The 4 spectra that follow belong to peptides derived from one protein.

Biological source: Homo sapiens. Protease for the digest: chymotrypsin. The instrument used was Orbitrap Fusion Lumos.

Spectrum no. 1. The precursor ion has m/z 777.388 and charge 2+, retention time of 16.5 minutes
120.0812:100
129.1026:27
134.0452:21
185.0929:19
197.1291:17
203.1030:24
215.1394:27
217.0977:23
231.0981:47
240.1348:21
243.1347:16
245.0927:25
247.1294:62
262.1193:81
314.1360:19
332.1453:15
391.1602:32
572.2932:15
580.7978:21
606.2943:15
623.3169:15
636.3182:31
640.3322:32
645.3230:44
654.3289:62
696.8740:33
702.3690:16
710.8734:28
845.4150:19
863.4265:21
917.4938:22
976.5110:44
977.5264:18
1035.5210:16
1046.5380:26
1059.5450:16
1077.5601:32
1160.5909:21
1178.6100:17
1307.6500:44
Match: FNEKSKELTTEID (confidence 99%)
Identified fragments:
immonium F: 120.0812
b2: 262.1193
b11(2+): 654.3289
y2: 247.1294
int(TE): 231.0981
b11: 1307.6500
b8: 976.5110
b11-18(2+): 645.3230
b9: 1077.5601
b3: 391.1602
b12(2+): 710.8734
int(LT): 215.1394
b2-17: 245.0927
int(TT): 203.1030
b10-18(2+): 580.7978
y1: 134.0452
b10-18: 1160.5909
b7: 863.4265
int(TTE-18): 314.1360
int(TT-18): 185.0929
b7-18: 845.4150
int(LT-18): 197.1291
b10: 1178.6100
int(EL): 243.1347
b9-18: 1059.5450
y9: 1035.5210
b5: 606.2943
int(TTE): 332.1453

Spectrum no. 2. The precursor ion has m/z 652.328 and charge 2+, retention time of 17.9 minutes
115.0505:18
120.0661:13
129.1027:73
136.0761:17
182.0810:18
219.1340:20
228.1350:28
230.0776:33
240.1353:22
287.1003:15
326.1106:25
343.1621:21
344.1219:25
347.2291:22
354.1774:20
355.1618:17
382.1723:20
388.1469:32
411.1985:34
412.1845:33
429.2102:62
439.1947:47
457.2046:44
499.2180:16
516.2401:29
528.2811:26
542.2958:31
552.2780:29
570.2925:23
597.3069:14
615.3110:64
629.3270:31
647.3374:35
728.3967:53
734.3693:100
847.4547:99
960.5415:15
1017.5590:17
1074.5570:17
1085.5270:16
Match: GGDGGLLSGNEKVT (confidence 99%)
Identified fragments:
y7: 734.3693
y8: 847.4547
y13-17(2+): 615.3110
a6: 429.2102
b6-18: 439.1947
b6: 457.2046
y6: 647.3374
b3: 230.0776
int(SGNE): 388.1469
y6-18: 629.3270
a7: 542.2958
b7-18: 552.2780
int(GGL): 228.1350
b5: 344.1219
b5-18: 326.1106
b7: 570.2925
y3: 347.2291
int(DGGL): 343.1621
y2: 219.1340
b2: 115.0505
y10: 1017.5590
b12: 1085.5270
y9: 960.5415
b4: 287.1003
y1: 120.0661

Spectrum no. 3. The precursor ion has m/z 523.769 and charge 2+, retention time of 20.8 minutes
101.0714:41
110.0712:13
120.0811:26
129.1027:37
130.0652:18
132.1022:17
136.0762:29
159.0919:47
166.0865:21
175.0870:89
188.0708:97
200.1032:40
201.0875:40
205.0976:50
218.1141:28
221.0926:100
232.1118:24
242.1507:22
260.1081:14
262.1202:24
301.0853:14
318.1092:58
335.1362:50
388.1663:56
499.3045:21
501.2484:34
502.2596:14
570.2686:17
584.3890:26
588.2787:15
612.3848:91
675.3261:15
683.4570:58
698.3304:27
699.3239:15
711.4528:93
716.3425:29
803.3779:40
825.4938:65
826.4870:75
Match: C[Carbamidomethyl]VQLSQIQA (confidence 99%)
Identified fragments:
b3: 388.1663
immonium Q: 101.0714
y2-17: 201.0875
y2-18: 200.1032
b4: 501.2484
b6: 716.3425
y2: 218.1141
b6-18: 698.3304
a2: 232.1118
b5-18: 570.2686
b6-17: 699.3239
b5: 588.2787
b2: 260.1081

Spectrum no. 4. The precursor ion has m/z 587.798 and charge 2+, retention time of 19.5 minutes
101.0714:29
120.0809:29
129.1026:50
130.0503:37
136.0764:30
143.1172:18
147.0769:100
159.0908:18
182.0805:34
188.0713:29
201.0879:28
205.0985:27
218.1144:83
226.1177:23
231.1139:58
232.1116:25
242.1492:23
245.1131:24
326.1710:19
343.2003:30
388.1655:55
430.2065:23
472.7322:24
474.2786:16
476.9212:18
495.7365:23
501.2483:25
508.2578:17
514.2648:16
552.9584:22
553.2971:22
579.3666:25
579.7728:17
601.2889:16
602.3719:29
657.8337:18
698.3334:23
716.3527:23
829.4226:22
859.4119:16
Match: C[Carbamidomethyl]VQLSQIQAQ (confidence 99%)
Identified fragments:
y1: 147.0769
y2: 218.1144
b3: 388.1655
y1-17: 130.0503
immonium Q: 101.0714
y2-17: 201.0879
b4: 501.2483
a2: 232.1116
b6-18: 698.3334
b6: 716.3527
b7: 829.4226

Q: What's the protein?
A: Keratin, type I cytoskeletal 10 (KRT10, P13645).

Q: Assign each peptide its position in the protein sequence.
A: GGDGGLLSGNEKVT (136-149), FNEKSKELTTEID (340-352), CVQLSQIQA (401-409), CVQLSQIQAQ (401-410).

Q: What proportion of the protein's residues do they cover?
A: Coverage by residue: 37 of 584 (6%).